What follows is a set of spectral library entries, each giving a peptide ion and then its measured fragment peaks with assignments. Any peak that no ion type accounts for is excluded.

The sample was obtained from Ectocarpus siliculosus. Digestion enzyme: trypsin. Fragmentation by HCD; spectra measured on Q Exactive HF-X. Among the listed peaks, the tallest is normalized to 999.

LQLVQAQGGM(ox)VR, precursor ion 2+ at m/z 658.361
101.071 | 53 = Q immonium; 175.119 | 130 = y1; 185.165 | 75 = int. LV-CO; 200.103 | 29 = int. QA;
213.160 | 54 = int. LV; 214.154 | 51 = a2; 225.123 | 136 = b2-NH3; 228.134 | 48 = int. VQ;
242.150 | 999 = b2; 274.188 | 33 = y2; 341.218 | 98 = int. QLV; 355.234 | 440 = b3;
426.310 | 38 = a4; 454.302 | 51 = b4; 471.269 | 47 = y5-CH4SO; 478.245 | 24 = y4;
535.265 | 162 = y5; 599.326 | 59 = y6-CH4SO; 649.842 | 34 = precursor-NH3^2; 663.324 | 140 = y6;
670.363 | 118 = y7-CH4SO; 734.362 | 218 = y7; 798.421 | 218 = y8-CH4SO; 845.394 | 50 = y8-NH3;
862.419 | 342 = y8; 897.489 | 125 = y9-CH4SO; 961.487 | 202 = y9; 1010.572 | 137 = y10-CH4SO;
1074.570 | 192 = y10
Posterior probability: 99%

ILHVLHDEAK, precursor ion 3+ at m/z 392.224
84.082 | 180 = K-NH3 immonium; 86.097 | 999 = L/I immonium; 88.040 | 50 = D immonium; 102.056 | 50 = E immonium;
110.072 | 368 = H immonium; 129.103 | 286 = y1-H2O; 130.087 | 175 = y1-NH3; 147.113 | 376 = y1;
199.181 | 115 = a2; 218.150 | 81 = y2; 350.219 | 39 = int. LHV; 366.177 | 48 = int. LHD;
444.207 | 61 = y4-H2O; 453.174 | 45 = int. HDEA; 462.219 | 37 = y4; 474.748 | 125 = y8^2;
599.279 | 42 = y5; 712.365 | 81 = y6; 811.432 | 56 = y7
Posterior probability: 99%

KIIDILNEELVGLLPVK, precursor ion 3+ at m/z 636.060
147.113 | 408 = y1; 169.134 | 176 = b3-H2O^2; 325.222 | 129 = y3-H2O; 342.203 | 133 = int. IID;
343.236 | 979 = y3; 355.270 | 242 = b3; 456.316 | 183 = y4; 470.284 | 153 = b8^2;
583.380 | 241 = b5; 626.423 | 999 = y6; 696.467 | 217 = b6; 725.494 | 550 = y7;
838.575 | 185 = y8; 939.545 | 169 = b8; 1068.588 | 414 = b9; 1181.671 | 167 = b10
Posterior probability: 99%

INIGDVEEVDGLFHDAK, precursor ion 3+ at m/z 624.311
129.102 | 216 = y1-H2O; 130.086 | 83 = y1-NH3; 143.118 | 71 = int. IG-CO; 147.113 | 147 = y1;
171.113 | 64 = int. IG; 187.108 | 122 = int. DV-CO; 200.139 | 387 = a2; 201.125 | 127 = y2-NH3;
211.107 | 214 = b2-NH3; 215.102 | 91 = int. DV; 218.150 | 199 = y2; 228.134 | 999 = b2;
253.093 | 58 = int. HD; 259.092 | 83 = int. EE; 272.125 | 131 = int. GDV; 286.140 | 203 = int. IGD;
333.176 | 130 = y3; 358.163 | 74 = int. VEE; 470.236 | 249 = y4; 496.241 | 60 = b5-NH3;
617.304 | 228 = y5; 621.294 | 64 = y11-H2O^2; 730.385 | 61 = y6; 765.855 | 138 = y14^2;
787.408 | 329 = y7; 822.395 | 81 = y15^2; 902.435 | 435 = y8; 1001.504 | 239 = y9;
1112.533 | 53 = y10-H2O; 1130.545 | 236 = y10; 1241.575 | 67 = y11-H2O; 1259.592 | 220 = y11
Posterior probability: 99%